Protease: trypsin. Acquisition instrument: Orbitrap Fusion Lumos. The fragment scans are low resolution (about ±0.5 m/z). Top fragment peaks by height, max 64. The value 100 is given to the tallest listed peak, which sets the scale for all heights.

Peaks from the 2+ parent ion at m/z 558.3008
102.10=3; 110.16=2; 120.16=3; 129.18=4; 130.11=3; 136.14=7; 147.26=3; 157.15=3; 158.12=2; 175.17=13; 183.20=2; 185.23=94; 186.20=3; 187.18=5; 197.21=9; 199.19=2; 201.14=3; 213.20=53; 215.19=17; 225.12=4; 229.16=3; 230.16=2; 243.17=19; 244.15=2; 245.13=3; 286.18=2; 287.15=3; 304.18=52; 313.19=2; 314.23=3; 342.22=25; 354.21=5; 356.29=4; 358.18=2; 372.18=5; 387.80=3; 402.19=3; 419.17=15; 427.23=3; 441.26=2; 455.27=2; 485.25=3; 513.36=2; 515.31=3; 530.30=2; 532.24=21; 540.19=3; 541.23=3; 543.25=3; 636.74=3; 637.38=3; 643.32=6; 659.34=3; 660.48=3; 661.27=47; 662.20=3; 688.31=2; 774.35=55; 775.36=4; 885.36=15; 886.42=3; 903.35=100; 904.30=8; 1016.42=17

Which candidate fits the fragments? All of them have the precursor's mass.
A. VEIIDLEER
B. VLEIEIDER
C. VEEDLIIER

B, that is, VLEIEIDER. Looking at matched b and y ions, we get 9 for A, 12 for B and 7 for C.

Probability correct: 99%
Marked peaks: {"175.17": "y1", "304.18": "y2", "419.17": "y3", "532.24": "y4", "661.27": "y5", "774.35": "y6", "903.35": "y7", "1016.42": "y8", "213.20": "b2", "342.22": "b3", "455.27": "b4", "157.15": "y1-H2O", "286.18": "y2-H2O", "287.15": "y2-NH3", "402.19": "y3-NH3", "515.31": "y4-NH3", "643.32": "y5-H2O", "885.36": "y7-H2O", "185.23": "a2", "314.23": "a3", "427.23": "a4", "662.20": "y5 iso1", "775.36": "y6 iso1", "904.30": "y7 iso1"}